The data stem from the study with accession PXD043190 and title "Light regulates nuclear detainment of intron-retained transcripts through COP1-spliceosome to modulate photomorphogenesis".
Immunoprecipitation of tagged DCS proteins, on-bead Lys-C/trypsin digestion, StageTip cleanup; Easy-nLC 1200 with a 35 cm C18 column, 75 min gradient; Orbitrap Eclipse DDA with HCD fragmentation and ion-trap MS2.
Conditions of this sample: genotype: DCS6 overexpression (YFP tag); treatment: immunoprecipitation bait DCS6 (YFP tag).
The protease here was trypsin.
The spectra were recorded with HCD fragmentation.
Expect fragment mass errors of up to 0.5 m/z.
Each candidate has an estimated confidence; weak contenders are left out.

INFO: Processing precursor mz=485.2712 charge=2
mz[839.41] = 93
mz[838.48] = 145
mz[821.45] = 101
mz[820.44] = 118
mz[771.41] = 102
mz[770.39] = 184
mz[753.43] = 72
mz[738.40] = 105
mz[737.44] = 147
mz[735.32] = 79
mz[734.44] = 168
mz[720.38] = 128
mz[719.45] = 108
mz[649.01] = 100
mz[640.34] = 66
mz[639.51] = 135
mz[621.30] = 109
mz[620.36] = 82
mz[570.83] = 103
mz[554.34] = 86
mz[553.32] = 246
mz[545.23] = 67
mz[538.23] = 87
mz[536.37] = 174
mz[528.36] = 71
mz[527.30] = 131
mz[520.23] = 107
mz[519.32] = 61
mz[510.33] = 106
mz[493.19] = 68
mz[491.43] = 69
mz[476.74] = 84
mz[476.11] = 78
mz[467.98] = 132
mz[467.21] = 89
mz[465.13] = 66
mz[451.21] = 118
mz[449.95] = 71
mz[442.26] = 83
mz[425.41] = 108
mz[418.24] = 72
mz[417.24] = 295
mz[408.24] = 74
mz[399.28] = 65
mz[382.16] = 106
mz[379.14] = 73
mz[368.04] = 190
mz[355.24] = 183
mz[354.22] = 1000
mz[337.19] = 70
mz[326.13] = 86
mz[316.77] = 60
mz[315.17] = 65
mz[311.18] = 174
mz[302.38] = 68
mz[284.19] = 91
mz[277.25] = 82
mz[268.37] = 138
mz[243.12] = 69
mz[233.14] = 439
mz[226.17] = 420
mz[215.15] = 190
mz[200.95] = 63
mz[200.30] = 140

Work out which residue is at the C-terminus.
Leucine or isoleucine, symbol L/I.

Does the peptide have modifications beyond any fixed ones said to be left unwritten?
No, none.

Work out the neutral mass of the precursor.
968.528 Da, the result of (m/z minus 1.00728) times 2.

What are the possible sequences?
AKPQQPSTL - almost certain, 99%

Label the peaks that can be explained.
m/z 200.30: b2
m/z 215.15: y2-H2O
m/z 233.14: y2
m/z 399.28: y4-H2O
m/z 408.24: b4-NH3
m/z 417.24: y4
m/z 418.24: y4 isotope
m/z 425.41: b4
m/z 449.95: y8(2+)
m/z 527.30: y5-H2O
m/z 545.23: y5
m/z 553.32: b5
m/z 554.34: b5 isotope
m/z 719.45: b7-H2O
m/z 720.38: b7-NH3
m/z 737.44: b7
m/z 753.43: y7-NH3
m/z 770.39: y7
m/z 771.41: y7 isotope
m/z 820.44: b8-H2O
m/z 838.48: b8
m/z 839.41: b8 isotope

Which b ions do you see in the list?
b2, b4, b5, b7 and b8.

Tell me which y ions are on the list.
y2, y4, y5, y7 and y8.